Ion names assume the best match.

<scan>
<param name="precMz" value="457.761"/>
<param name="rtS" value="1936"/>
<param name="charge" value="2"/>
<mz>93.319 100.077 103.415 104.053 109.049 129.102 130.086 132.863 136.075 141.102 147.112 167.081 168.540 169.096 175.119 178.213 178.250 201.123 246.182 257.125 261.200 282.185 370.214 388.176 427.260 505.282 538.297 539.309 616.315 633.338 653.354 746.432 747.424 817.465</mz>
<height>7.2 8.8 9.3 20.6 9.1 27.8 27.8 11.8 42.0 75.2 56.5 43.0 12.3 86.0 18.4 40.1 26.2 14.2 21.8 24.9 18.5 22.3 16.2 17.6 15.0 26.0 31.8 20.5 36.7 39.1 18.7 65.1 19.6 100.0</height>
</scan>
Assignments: 147.112: y(1), 246.182: y(2), 505.282: y(4), 633.338: y(5), 746.432: y(6), 817.465: y(7), 169.096: b(2), 282.185: b(3), 538.297: b(5), 129.102: y(1)-H2O, 130.086: y(1)-NH3, 616.315: y(5)-NH3, 141.102: a(2), 257.125: QQ internal, 104.053: immonium M
What it could be:
1. PAIQQMVK (99%)
Mods: none; Explained intensity: 64%; Cleavages seen: 7 of 7; Termini: one end was not made by the enzyme

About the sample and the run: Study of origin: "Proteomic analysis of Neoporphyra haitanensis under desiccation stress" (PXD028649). Organism(s): Pyropia haitanensis. Sample conditions: material: thalli; treatment: desiccation to 5% relative water content. Protein digestion was performed with trypsin. Mass spectrometer Orbitrap Fusion Lumos, fragmentation HCD.